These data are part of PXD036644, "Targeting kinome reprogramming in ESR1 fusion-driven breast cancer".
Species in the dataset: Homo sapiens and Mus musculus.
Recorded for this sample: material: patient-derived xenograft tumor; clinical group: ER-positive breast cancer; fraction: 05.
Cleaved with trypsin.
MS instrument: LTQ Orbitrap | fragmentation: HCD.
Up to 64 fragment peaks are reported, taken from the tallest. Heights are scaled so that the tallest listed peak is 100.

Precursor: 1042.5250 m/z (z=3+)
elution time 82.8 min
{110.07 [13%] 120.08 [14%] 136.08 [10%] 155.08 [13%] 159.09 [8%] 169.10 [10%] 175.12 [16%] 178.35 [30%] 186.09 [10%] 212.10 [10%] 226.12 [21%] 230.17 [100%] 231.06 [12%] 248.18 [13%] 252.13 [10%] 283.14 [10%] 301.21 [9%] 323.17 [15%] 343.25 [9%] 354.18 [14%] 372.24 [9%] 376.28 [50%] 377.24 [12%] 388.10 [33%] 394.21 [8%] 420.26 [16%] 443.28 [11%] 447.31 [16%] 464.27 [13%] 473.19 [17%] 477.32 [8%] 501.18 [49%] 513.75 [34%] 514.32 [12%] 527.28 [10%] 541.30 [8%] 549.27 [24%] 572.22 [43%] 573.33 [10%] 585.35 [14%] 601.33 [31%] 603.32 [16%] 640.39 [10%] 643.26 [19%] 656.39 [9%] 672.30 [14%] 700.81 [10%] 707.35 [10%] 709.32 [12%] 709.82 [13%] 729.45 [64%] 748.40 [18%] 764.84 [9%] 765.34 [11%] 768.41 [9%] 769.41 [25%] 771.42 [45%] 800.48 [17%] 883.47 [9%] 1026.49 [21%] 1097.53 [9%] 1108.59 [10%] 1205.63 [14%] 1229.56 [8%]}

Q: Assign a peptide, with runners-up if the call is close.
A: (+229.16)-SFHFYDAMDGQIQGSVELAAPGQAK(+229.16) [99%]

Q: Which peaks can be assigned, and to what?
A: 110.07 (immonium H), 120.08 (immonium F), 136.08 (immonium Y), 226.12 (internal APG), 230.17 (tag ion), 283.14 (internal PGQ), 354.18 (internal APGQ), 376.28 (y1+), 447.31 (y2+), 464.27 (b2+), 513.75 (b6++), 549.27 (b7++), 573.33 (a3+), 601.33 (b3+), 672.30 (b9++), 700.81 (b10++), 729.45 (y5+), 748.40 (b4+), 764.84 (b11++), 765.34 (b11++ M+1), 800.48 (y6+), 1026.49 (b6+), 1097.53 (b7+)

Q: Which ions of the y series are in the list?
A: y1, y2, y5 and y6.